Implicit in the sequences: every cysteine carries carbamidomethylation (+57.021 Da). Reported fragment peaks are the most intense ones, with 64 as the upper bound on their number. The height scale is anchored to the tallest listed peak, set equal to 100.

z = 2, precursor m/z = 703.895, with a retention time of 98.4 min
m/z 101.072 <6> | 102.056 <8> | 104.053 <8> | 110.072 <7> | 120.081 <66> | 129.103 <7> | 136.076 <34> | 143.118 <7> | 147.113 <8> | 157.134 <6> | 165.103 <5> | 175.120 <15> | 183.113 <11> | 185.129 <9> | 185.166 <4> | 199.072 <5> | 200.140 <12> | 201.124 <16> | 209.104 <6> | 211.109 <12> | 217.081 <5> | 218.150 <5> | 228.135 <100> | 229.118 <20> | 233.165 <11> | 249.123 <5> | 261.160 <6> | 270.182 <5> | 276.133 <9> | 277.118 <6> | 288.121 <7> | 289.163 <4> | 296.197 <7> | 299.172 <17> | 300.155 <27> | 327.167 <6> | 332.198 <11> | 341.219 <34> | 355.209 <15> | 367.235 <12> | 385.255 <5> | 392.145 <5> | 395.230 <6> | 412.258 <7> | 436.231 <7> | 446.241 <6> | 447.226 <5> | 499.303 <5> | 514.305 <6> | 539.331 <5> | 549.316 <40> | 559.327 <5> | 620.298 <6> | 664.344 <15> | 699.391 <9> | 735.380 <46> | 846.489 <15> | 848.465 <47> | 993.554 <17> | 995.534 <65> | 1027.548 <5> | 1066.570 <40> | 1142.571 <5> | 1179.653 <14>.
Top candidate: LNLAFIAN(deam)LFNR, probability 99%
Mods: deamidation on N8 | Bonds covered: 10 of 11 | From protein: Plastin-2 (LCP1, P13796) | Protein's organism: Homo sapiens | Residues whose order the peaks leave open: L1-N2
Ions assigned:
m/z 120.081: F immonium
m/z 157.134: int LA-CO
m/z 175.120: y1+
m/z 185.129: int LA
m/z 200.140: a2+
m/z 201.124: int N(deam)L-CO
m/z 211.109: b2-NH3+
m/z 228.135: b2+
m/z 229.118: int N(deam)L
m/z 233.165: int FI-CO
m/z 261.160: int FI
m/z 289.163: y2+
m/z 299.172: int NLA
m/z 300.155: int IAN(deam)
m/z 332.198: int LAF
m/z 341.219: b3+
m/z 395.230: b4-NH3+
m/z 412.258: b4+
m/z 436.231: y3+
m/z 446.241: int NLAF
m/z 447.226: int FIAN(deam)
m/z 549.316: y4+
m/z 559.327: b5+
m/z 664.344: y5+
m/z 735.380: y6+
m/z 848.465: y7+
m/z 995.534: y8+
m/z 1066.570: y9+
m/z 1179.653: y10+

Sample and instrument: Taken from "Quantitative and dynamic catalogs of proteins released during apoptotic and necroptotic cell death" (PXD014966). Material from Homo sapiens was analysed. Recorded for this sample: time: 7 h; method: label-free. The protease here was trypsin. MS2 fragmentation method: HCD.